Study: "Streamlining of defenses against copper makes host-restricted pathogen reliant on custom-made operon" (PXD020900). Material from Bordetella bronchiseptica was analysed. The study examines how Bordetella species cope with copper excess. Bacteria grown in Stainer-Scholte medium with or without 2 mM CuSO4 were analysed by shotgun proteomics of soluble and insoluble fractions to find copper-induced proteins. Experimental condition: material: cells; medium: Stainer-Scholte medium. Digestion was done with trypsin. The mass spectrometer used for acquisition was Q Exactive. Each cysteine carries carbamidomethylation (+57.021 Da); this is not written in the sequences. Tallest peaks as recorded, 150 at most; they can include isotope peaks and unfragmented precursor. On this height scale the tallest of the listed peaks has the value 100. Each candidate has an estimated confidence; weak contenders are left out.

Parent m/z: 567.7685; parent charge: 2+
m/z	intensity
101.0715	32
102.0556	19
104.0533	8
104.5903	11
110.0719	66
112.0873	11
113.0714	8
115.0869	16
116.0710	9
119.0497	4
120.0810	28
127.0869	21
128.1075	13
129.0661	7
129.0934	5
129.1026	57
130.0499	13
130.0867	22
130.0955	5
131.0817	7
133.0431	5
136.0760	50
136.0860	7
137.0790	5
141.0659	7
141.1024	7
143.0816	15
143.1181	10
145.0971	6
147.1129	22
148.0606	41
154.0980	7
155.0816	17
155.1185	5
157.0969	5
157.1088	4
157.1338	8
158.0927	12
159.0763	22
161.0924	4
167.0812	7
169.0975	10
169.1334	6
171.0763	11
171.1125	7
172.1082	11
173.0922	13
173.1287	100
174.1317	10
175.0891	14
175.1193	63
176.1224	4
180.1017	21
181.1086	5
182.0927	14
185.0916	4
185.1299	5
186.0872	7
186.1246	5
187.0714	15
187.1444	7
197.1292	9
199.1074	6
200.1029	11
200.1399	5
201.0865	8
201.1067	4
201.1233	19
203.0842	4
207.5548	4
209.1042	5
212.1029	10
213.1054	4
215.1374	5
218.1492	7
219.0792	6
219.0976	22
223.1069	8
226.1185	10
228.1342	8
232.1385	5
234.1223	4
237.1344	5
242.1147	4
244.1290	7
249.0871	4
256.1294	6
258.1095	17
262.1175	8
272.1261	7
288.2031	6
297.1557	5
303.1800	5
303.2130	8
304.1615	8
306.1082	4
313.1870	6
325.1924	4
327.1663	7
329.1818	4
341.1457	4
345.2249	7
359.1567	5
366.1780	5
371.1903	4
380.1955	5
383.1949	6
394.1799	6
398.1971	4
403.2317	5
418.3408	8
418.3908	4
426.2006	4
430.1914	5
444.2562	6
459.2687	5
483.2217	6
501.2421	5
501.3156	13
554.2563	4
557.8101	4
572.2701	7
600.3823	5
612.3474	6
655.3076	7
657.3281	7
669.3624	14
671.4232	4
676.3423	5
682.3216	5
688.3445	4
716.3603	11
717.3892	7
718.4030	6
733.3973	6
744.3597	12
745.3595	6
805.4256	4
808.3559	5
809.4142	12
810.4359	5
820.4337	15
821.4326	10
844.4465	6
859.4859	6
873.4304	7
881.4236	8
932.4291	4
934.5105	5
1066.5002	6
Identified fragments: 102.0556 immonium E, 130.0499 y1-H2O, 131.0817 a2, 141.0659 b2-H2O, 148.0606 y1, 159.0763 b2, 201.0865 y2-H2O, 212.1029 b3-H2O, 219.0976 y2, 272.1261 y3-H2O, 341.1457 b4-H2O, 359.1567 b4, 430.1914 b5, 483.2217 b6-H2O, 554.2563 b7-H2O, 572.2701 b7, 655.3076 b8-H2O, 716.3603 a9, 744.3597 b9, 745.3595 b9 isotope
Match: ASAEAAATATAAE
Match probability: 0.90
Elemental formula: C45H75N13O21
Monoisotopic mass: 1133.5200 Da
Precursor mass error: +2.1 ppm
Matched intensity: 14%
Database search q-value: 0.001
Observed mass: 1133.522 Da
Order taken from the database: A1-S2, A3-E4, T8-A9, T10-A11